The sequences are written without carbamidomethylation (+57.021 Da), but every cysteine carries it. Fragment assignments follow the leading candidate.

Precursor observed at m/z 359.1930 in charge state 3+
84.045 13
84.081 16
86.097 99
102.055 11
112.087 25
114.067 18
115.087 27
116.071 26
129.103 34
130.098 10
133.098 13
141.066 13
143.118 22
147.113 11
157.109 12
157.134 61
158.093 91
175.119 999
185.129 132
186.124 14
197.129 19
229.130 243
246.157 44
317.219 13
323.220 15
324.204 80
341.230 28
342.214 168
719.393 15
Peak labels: no assignments
Top candidate: no confident match
Observed mass: 1074.557 Da

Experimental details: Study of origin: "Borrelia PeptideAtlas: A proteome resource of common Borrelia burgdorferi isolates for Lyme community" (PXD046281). Species: Borreliella burgdorferi. Recorded for this sample: run type: fraction series; strain: B31-5A4; extract: total proteome, high pH reversed-phase fractionation; fraction: fraction 6.